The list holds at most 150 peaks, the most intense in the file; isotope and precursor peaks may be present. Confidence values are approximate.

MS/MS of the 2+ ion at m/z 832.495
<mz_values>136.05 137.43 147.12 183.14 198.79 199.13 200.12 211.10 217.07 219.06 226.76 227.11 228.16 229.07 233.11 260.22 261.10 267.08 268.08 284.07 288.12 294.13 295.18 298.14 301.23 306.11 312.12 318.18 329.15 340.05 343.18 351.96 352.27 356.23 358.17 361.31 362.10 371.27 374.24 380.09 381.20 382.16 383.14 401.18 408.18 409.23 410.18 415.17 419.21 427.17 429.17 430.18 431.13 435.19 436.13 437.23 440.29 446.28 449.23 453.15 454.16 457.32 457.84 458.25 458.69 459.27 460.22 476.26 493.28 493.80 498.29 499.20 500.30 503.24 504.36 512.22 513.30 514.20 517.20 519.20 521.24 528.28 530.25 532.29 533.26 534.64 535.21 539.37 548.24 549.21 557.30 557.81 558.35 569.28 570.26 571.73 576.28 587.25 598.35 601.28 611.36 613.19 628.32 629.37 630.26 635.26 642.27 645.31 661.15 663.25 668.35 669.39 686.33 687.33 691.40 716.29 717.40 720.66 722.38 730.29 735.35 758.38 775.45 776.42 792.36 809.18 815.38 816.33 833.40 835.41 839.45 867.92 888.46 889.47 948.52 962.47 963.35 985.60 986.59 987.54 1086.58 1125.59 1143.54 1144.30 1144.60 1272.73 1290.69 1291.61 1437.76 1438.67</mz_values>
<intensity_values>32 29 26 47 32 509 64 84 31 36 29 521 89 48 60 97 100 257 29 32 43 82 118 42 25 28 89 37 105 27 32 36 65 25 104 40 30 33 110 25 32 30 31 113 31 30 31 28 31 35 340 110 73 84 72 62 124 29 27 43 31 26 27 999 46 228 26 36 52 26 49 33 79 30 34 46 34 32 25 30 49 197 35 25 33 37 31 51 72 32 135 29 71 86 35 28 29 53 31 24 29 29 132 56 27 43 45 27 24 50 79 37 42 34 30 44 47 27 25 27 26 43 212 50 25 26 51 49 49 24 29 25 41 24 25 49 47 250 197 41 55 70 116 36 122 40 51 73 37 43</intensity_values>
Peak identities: [(147.12, "y1 +K"), (260.22, "y2 +L"), (458.25, "y4 +PT"), (557.30, "y5 +V"), (628.32, "y6 +A"), (775.45, "y7 +F"), (888.46, "y8 +L"), (985.60, "y9 +P"), (1086.58, "y10 +T"), (1143.54, "y11 +G"), (1290.69, "y12 +F"), (1437.76, "y13 +F"), (227.11, "b2 +II"), (374.24, "b3 +F"), (521.24, "b4 +F"), (343.18, "y3-18"), (440.29, "y4-18"), (611.36, "y6-17"), (1125.59, "y11-18"), (1272.73, "y12-18"), (356.23, "b3-18"), (503.24, "b4-18"), (199.13, "a2"), (629.37, "y6 isotope"), (986.59, "y9 isotope")]
Putative peptide: IIFFGTPLFAVPTLK - 0.99
Modifications: none; Molecular formula: C85H130N16O18; Theoretical neutral mass: 1662.9749 Da; Share of listed intensity explained: 38%; Bond coverage: 12 of 14; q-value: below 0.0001; Protein match: Methionyl-tRNA formyltransferase (fmt, Q114P5)

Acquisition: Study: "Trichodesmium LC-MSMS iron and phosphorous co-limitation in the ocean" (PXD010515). The sample analysed here came from Trichodesmium erythraeum IMS101. Conditions of this sample: strain: IMS101. Protease used: trypsin. Instrument | Orbitrap Fusion. The fragment scans are low resolution (about ±0.5 m/z).